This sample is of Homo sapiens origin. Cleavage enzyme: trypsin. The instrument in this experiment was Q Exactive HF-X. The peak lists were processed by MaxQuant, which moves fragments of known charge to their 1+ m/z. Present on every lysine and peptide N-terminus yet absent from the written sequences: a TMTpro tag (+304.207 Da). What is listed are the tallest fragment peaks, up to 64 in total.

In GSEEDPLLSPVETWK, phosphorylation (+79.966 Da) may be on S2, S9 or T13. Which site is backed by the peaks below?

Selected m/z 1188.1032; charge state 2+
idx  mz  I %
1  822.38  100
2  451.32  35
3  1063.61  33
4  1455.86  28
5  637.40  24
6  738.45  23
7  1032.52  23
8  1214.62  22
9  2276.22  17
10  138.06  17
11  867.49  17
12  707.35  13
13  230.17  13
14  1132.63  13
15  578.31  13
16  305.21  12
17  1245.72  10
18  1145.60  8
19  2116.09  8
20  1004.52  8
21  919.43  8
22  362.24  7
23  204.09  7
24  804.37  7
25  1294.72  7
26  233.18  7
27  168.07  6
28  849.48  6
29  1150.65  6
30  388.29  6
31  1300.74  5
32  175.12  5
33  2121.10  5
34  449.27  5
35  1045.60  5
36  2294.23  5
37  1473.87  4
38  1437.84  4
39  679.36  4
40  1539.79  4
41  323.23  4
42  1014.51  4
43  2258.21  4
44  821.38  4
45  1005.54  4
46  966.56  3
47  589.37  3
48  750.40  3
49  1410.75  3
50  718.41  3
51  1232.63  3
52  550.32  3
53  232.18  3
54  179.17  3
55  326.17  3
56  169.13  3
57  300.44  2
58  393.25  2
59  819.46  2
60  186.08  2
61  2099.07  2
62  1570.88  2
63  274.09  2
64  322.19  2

Placement on S9 fits y3 at 738.45, y4 at 867.49 and y6 at 1063.61; placement on T13 does not. Take b4 at 707.35, b5 at 822.38 and b7 at 1032.52: this evidence fits S9 and not S2. The position is S9, as in GSEEDPLLS[+79.9663]PVETWK.

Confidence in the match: near certain
Explained peaks:
305.21  whole tag
326.17  int(DPL)
362.24  b1
449.27  b2
451.32  y1
550.32  a3
578.31  b3
637.40  y2
679.36  a4
707.35  b4
738.45  y3
804.37  b5-18
822.38  b5
849.48  y4-18
867.49  y4
919.43  b6
966.56  y5
1004.52  a7
1014.51  b7-18
1032.52  b7
1045.60  y6-18
1063.61  y6
1132.63  y7-98
1145.60  b8
1214.62  b9-98
1245.72  y8-98
1410.75  b11-98
1455.86  y10-98
1539.79  b12-98
1570.88  y11-98